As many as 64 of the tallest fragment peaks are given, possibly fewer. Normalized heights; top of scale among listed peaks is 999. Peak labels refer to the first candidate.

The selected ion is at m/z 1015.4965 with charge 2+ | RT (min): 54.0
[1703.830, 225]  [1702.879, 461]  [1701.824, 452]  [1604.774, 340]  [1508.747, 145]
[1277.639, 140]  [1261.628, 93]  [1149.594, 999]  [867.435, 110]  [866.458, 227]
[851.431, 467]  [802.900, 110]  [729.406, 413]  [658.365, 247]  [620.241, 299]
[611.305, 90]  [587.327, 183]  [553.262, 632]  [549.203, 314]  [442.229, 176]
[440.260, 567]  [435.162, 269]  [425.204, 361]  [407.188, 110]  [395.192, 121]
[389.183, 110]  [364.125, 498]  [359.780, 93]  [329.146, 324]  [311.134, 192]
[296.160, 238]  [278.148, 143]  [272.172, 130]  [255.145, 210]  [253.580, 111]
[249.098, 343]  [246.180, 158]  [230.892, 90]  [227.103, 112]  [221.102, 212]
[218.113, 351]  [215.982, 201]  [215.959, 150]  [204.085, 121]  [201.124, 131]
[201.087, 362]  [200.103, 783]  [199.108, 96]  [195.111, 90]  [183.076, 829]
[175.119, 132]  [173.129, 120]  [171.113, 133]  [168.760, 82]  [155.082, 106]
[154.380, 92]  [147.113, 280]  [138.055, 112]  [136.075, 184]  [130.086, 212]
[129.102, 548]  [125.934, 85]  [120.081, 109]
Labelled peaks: y1+ (175.119), y2+ (272.172), y4+ (440.260), y5+ (587.327), y6+ (658.365), y7+ (729.406), y8+ (866.458), y10+ (1149.594), y11+ (1277.639), y14+ (1604.774), y14++ (802.900), y15+ (1701.824), y15++ (851.431), b2+ (201.087), b3+ (329.146), y2-NH3+ (255.145), b2-H2O+ (183.076), b3-H2O+ (311.134), internal PT-CO (171.113), internal PP (195.111), internal PT (199.108), internal AQ (200.103), internal PPT-H2O (278.148), internal PPT (296.160), internal PPTE (425.204), internal PPTEQ (553.262), imm. F (120.081)
Assignment: (+42.01)-SAQPPTEQPWHAAFPAPR [0.99]
Elemental formula: C93H132N26O26
Calculated monoisotopic mass: 2028.9806 Da
Precursor mass error: -1.1 ppm
Backbone bonds with an ion: 12 of 17
Measured neutral mass: 2028.978 Da
Order taken from the database: S1-A2, P5-E7, P9-W10, P15-A16

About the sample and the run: Sample conditions: material: conidial surface peptides (trypsin shaving); medium: potato dextrose agar. Digested with trypsin. Recorded on Q Exactive HF.